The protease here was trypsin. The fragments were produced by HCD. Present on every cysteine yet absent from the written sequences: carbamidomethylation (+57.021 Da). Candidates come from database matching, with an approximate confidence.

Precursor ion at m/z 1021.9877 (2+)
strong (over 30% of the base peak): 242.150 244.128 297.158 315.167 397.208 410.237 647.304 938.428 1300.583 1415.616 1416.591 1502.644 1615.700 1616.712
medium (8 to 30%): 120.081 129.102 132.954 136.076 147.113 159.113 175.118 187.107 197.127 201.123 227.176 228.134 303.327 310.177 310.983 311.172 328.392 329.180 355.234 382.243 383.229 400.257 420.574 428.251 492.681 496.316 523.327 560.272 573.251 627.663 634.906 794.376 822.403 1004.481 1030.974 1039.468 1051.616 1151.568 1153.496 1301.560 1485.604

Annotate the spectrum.
147.113 (y1); 310.177 (y2); 397.208 (y3); 560.272 (y4); 647.304 (y5); 794.376 (y6); 938.428 (y8); 1039.468 (y9); 1300.583 (y11); 1415.616 (y12); 1502.644 (y13); 187.107 (b2); 244.128 (b3); 315.167 (b4); 428.251 (b5); 129.102 (y1-18); 1485.604 (y13-17); 297.158 (b4-18); 410.237 (b5-18); 523.327 (b6-18); 159.113 (a2); 400.257 (a5); 201.123 (int(LS)); 227.176 (int(LL)); 228.134 (int(VGA)); 242.150 (int(GAL)); 355.234 (int(GALL)); 120.081 (Imm-F); 136.076 (Imm-Y)

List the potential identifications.
SVGALLSDFNTGSFSYSYK
Confidence: very high

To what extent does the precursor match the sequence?
The expected m/z is 1021.9889, making the error -1.2 ppm.

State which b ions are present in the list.
b2, b3, b4 and b5.

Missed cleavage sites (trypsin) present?
Count: 0.